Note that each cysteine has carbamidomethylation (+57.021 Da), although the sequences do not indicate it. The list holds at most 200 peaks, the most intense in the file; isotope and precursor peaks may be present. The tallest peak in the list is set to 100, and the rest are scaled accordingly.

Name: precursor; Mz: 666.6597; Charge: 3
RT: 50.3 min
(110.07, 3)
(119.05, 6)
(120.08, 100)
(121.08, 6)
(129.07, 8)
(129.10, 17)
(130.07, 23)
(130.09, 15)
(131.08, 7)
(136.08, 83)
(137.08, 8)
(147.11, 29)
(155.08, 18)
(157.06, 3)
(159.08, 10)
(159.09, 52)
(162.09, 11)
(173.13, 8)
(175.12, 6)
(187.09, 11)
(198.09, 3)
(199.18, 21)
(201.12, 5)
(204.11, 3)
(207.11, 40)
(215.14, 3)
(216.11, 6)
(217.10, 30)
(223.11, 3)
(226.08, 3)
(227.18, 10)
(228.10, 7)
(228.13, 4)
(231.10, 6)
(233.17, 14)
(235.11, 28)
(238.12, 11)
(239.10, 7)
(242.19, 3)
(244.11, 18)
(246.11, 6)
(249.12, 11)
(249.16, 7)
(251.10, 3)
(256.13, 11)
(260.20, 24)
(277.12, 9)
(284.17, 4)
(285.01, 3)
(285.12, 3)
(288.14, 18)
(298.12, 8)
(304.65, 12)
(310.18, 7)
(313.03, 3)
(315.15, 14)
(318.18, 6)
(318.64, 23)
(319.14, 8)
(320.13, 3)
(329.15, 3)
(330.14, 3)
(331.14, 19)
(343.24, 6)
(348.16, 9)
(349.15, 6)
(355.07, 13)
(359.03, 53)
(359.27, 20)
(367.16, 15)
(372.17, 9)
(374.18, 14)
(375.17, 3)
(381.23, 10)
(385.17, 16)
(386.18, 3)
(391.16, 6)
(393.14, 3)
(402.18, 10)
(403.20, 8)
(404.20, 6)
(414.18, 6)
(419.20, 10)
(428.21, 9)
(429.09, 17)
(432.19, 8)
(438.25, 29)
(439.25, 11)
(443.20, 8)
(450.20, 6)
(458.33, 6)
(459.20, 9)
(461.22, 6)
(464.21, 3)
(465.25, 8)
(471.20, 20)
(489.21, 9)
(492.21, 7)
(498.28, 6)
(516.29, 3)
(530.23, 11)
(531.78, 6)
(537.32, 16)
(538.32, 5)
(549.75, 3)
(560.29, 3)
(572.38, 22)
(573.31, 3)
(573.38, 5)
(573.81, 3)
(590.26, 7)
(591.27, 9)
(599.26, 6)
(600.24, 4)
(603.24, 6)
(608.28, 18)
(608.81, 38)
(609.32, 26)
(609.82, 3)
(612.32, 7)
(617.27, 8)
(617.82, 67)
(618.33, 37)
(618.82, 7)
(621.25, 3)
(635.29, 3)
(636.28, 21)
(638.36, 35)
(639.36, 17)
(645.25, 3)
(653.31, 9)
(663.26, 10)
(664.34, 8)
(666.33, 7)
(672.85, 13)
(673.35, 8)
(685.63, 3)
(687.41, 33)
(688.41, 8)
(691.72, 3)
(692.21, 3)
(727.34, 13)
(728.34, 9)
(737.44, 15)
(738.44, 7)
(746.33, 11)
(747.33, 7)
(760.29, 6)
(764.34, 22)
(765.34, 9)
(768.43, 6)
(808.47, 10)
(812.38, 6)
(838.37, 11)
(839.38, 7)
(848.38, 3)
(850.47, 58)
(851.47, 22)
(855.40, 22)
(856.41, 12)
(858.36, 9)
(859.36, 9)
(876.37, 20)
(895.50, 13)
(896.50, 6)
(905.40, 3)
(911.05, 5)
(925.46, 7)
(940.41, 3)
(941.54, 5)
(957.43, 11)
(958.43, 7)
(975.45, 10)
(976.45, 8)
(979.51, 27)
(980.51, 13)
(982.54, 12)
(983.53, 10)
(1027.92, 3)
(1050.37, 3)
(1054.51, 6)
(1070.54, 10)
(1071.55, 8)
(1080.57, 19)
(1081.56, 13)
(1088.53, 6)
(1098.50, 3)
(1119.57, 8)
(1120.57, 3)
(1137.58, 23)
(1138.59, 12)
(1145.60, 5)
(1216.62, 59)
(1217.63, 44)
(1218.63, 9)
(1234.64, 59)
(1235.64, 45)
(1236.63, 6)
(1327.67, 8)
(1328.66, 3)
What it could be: {"FSASGWQPGTEYDNVVLK": "99%"}
Modifications: none; Calculated monoisotopic mass: 1996.9531 Da; Precursor mass error: +2.1 ppm; Intensity explained: 55%; Protein: Docking protein 2 (DOK2, O60496); Organism: Homo sapiens; Measured neutral mass: 1996.957 Da; Residues the ladder does not order: F1-S2, A3-G5
Fragment annotation:
120.08 imm F
121.08 imm F 13C
129.10 y1-H2O
130.09 y1-NH3
131.08 SA-CO internal
136.08 imm Y
137.08 imm Y 13C
147.11 y1
155.08 PG internal
159.08 SA internal
159.09 imm W
207.11 a2
217.10 b2-H2O
228.10 SAS-H2O internal
231.10 TE internal
235.11 b2
238.12 PGT-H2O internal
242.19 y2-H2O
246.11 SAS internal
256.13 PGT internal
260.20 y2
288.14 b3-H2O
315.15 WQ internal
329.15 DNV internal
331.14 SGW internal
359.27 y3
372.17 GWQ internal
375.17 b4-H2O
385.17 PGTE internal
386.18 PGTE internal 13C
402.18 ASGW internal
428.21 DNVV internal
432.19 b5-H2O
450.20 b5
458.33 y4
459.20 SGWQ internal
492.21 YDNV internal
531.78 y9-H2O(2+)
560.29 y10-H2O(2+)
572.38 y5
573.38 y5 13C
608.28 a6
608.81 y11-H2O(2+)
609.32 y11-H2O(2+) 13C
609.82 y11-H2O(2+) 13C2
617.82 y11(2+)
636.28 b6
672.85 y12-H2O(2+)
673.35 y12-H2O(2+) 13C
687.41 y6
688.41 y6 13C
746.33 b7-H2O
747.33 b7-H2O 13C
764.34 b7
765.34 b7 13C
850.47 y7
851.47 y7 13C
979.51 y8
980.51 y8 13C
1080.57 y9
1081.56 y9 13C
1119.57 y10-H2O
1120.57 y10-H2O 13C
1137.58 y10
1138.59 y10 13C
1216.62 y11-H2O
1217.63 y11-H2O 13C
1218.63 y11-H2O 13C2
1234.64 y11
1235.64 y11 13C
1236.63 y11 13C2

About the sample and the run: The origin of the sample is Homo sapiens. How were the ions fragmented? By HCD.